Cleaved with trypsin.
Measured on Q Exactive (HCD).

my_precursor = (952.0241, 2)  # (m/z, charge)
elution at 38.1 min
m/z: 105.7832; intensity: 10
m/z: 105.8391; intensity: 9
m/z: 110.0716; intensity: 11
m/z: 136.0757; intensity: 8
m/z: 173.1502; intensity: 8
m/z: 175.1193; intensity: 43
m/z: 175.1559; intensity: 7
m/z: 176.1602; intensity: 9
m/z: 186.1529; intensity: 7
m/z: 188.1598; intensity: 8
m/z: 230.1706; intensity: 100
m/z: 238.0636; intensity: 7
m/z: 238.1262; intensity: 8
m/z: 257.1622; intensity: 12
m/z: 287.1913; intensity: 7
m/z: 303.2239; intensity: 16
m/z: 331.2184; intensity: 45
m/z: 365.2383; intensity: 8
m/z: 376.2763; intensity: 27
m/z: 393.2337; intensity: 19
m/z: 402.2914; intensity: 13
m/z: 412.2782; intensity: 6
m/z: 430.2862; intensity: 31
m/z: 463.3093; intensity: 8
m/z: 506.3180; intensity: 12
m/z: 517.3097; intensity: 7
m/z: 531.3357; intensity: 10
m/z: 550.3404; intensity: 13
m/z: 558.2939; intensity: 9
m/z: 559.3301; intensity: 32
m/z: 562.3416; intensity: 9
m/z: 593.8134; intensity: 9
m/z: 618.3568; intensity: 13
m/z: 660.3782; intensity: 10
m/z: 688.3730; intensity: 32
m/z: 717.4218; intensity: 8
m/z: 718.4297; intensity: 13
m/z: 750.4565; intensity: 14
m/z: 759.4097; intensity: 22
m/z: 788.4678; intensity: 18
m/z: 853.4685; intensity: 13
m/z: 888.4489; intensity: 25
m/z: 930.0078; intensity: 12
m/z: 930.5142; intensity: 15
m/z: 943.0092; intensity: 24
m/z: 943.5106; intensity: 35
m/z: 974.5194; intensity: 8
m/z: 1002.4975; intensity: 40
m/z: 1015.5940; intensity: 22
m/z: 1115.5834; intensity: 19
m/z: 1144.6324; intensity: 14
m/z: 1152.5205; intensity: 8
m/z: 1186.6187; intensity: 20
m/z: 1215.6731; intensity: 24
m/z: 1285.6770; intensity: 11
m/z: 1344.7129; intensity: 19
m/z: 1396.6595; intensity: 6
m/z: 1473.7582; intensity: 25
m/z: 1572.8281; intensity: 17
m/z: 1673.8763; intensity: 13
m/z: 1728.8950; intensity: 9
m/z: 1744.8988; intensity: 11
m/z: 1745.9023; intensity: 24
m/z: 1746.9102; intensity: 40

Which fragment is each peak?
y1 at 175.1193, whole tag at 230.1706, y2-NH3 at 257.1622, a1 at 303.2239, b1 at 331.2184, a2 at 402.2914, b2-H2O at 412.2782, b2 at 430.2862, y5 at 517.3097, a3 at 531.3357, b3 at 559.3301, y6 at 618.3568, a4 at 660.3782, b4 at 688.3730, y7 at 717.4218, b5 at 759.4097, y8 at 788.4678, b6 at 888.4489, prec-H2O++ at 943.0092, prec-NH3++ at 943.5106, b7 at 1002.4975, y10 at 1015.5940, b8 at 1115.5834, y11 at 1144.6324, b9 at 1186.6187, y12 at 1215.6731, b10 at 1285.6770, y13 at 1344.7129, b12 at 1473.7582, y15 at 1572.8281

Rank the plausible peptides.
(+229.16)-TVEEAENIAVTSGVVR - 99%
Looks chimeric with: (+229.16)-YIC(+57.02)ENQDSISSK(+229.16), 2+, precursor 951.49. Ions: y1 at 376.2763, y2 at 463.3093, b2 at 506.3180, y3 at 550.3404, y5 at 750.4565, b7 at 1152.5205, y10 at 1396.6595